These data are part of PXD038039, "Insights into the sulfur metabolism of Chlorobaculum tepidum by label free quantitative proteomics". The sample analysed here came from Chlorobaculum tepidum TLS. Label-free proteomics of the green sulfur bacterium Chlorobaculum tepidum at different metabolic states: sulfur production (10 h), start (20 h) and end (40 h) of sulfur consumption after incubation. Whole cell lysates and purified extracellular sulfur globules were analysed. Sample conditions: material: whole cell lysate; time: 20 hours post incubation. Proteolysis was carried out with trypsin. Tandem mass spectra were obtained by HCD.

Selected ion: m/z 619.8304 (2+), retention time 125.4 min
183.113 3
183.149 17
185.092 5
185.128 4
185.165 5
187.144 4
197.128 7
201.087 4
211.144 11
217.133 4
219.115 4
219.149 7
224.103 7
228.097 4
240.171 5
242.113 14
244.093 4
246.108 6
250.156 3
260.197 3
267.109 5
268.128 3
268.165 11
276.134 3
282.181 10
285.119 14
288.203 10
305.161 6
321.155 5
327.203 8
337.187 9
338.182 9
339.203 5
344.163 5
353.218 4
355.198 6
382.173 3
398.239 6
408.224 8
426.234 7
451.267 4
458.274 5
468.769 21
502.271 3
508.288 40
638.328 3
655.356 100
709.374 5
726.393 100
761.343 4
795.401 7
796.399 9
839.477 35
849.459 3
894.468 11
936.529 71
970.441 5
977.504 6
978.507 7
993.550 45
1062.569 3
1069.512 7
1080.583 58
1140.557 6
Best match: SASGPLAFGLYR
Assignment confidence: near certain, 99%
Mods: none; Chemical formula: C57H87N15O16; Monoisotopic mass: 1237.6455 Da; Explained intensity: 75%; Backbone bonds with an ion: 9 of 11; Observed mass: 1237.646 Da; Residues whose order the peaks leave open: S1-A2, Y11-R12
Fragment assignments: 183.15 internal PL-CO, 185.13 internal LA, 211.14 internal PL, 219.12 internal AF, 224.10 internal SGP-H2O, 228.10 b3-H2O, 242.11 internal SGP, 246.11 b3, 268.17 internal GPL, 276.13 internal AFG, 282.18 internal PLA, 285.12 b4-H2O, 321.16 y2-NH3, 338.18 y2, 339.20 internal GPLA, 355.20 internal SGPL, 382.17 b5-H2O, 451.27 y3, 468.77 y8(2+), 508.29 y4, 638.33 y5-NH3, 655.36 y5, 726.39 y6, 839.48 y7, 936.53 y8, 993.55 y9, 1062.57 y10-H2O, 1080.58 y10